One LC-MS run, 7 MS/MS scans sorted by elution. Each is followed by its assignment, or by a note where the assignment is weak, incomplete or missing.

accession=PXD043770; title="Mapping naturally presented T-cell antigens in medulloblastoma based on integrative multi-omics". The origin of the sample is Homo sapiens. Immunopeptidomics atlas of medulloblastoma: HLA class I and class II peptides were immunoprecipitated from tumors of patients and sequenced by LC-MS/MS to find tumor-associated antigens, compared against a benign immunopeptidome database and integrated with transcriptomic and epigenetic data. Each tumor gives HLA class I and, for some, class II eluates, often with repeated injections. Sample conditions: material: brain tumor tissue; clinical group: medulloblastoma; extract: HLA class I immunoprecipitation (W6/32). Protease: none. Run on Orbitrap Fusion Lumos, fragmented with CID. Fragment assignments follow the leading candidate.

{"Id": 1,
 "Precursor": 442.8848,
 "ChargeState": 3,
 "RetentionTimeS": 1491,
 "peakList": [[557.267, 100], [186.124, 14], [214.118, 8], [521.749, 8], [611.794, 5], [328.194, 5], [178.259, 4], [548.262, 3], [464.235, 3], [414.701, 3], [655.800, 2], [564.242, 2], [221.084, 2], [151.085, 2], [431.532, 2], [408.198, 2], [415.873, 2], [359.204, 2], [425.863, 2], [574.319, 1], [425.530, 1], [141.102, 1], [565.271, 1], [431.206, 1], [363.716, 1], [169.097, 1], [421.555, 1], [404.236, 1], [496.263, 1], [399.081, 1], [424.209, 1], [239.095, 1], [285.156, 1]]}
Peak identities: 464.235 y8++, 521.749 y9++ +D, 557.267 y10++ +A, 214.118 b2+ +NV, 285.156 b3+ +A, 548.262 y10-H2O++, 186.124 a2+
Assignment: NVADSFSRTSRS [0.65] / NVADVTDHGTAAR [0.25]
Another sequence also explains some of the peaks.

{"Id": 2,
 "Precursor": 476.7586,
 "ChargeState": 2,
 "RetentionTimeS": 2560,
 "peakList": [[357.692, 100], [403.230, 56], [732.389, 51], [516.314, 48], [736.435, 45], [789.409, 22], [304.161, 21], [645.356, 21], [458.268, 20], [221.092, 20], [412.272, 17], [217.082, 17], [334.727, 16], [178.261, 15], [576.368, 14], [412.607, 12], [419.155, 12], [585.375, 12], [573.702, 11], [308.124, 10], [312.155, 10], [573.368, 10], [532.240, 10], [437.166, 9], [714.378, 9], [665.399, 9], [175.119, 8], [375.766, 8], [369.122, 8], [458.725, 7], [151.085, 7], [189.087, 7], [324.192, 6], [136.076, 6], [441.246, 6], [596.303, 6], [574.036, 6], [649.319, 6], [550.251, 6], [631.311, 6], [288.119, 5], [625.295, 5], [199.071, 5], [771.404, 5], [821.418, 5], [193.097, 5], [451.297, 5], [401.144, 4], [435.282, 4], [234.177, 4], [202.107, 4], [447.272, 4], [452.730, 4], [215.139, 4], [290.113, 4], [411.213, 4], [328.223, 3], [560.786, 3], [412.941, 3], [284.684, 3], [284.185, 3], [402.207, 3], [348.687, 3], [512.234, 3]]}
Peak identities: 328.223 y3+ +PVL, 665.399 y6+ +SLH, 736.435 y7+ +A, 217.082 b2+ +SE, 288.119 b3+ +A, 625.295 b6+ +SLH, 821.418 b8+ +PV, 411.213 b8++, 447.272 y4-H2O+, 199.071 b2-H2O+, 402.207 b8-H2O++, 189.087 a2+
Assignment: SEASLHPVL [0.60]

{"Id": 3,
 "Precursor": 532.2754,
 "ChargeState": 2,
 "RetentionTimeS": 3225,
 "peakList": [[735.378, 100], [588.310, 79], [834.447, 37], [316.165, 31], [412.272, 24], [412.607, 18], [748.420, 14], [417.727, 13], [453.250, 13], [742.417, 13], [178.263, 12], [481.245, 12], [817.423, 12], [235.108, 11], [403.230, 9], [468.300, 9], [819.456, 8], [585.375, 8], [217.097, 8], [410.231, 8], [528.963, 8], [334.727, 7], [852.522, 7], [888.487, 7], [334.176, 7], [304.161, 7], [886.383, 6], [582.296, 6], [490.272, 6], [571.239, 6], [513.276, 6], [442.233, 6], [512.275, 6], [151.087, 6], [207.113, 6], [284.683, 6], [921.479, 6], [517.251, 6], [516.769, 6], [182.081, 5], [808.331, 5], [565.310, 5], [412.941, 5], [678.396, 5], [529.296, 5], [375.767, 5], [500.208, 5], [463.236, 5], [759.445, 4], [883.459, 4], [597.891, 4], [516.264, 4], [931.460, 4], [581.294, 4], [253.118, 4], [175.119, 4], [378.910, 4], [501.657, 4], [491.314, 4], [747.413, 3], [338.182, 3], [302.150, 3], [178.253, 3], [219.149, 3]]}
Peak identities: -
Assignment: no confident match

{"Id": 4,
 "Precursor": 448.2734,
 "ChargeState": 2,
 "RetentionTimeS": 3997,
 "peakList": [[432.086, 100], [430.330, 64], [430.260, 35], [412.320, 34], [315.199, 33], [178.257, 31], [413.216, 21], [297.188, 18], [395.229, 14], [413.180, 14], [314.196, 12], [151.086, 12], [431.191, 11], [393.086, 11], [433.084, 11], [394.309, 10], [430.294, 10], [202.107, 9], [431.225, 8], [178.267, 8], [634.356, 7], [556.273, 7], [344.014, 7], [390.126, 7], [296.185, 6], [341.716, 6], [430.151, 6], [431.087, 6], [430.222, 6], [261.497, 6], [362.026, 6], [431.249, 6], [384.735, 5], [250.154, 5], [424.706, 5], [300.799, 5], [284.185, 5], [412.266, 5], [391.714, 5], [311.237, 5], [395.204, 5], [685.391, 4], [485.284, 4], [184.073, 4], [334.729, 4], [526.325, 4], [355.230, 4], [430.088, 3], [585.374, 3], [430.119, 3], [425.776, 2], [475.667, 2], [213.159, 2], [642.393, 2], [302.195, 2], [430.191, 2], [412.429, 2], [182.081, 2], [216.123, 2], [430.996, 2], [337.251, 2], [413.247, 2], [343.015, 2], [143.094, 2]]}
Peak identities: -
Assignment: unidentified

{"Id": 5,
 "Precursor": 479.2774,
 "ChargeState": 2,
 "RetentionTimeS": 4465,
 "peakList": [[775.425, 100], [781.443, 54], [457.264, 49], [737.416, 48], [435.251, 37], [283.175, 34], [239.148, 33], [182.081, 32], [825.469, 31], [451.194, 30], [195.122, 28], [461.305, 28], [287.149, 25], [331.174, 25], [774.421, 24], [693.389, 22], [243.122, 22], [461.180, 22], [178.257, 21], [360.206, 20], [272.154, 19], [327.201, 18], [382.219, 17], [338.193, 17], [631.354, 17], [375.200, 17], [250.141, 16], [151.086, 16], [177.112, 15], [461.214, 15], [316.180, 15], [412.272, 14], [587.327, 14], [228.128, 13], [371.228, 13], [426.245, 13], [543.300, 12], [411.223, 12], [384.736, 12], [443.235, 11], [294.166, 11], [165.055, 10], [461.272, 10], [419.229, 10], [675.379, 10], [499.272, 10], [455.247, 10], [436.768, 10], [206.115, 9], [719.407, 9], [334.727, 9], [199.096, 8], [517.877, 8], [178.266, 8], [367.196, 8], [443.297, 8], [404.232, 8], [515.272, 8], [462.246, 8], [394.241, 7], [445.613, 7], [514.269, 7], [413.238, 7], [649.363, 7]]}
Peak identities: -
Assignment: not identified

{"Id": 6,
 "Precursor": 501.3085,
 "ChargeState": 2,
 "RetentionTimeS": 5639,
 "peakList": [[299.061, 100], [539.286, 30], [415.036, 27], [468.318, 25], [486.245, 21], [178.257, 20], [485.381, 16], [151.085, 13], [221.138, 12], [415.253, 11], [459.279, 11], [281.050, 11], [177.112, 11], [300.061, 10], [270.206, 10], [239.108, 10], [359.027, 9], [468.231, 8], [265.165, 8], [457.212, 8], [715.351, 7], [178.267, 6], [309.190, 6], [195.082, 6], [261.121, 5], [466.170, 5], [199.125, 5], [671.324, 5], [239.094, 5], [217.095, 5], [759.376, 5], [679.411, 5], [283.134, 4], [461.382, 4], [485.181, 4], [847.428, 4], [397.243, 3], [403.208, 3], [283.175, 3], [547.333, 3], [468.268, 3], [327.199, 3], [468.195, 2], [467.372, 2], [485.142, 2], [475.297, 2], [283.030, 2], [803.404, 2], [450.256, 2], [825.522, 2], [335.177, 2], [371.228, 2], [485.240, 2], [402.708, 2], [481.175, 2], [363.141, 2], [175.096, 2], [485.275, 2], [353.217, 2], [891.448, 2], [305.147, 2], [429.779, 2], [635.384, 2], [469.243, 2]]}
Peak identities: -
Assignment: none found

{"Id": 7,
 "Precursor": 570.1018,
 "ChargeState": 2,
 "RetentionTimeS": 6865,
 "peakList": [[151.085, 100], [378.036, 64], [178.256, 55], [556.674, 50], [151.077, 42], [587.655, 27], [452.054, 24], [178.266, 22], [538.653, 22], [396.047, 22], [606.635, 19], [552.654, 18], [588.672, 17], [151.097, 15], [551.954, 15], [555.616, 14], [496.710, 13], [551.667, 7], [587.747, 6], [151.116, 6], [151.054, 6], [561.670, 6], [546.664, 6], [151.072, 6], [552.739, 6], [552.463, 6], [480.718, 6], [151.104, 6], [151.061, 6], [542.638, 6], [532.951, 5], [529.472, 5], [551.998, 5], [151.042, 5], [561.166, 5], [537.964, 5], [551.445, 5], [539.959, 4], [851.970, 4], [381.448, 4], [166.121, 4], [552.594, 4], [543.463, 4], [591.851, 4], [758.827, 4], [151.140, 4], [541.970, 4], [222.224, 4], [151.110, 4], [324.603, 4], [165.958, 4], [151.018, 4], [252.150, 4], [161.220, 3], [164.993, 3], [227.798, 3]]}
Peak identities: -
Assignment: no confident match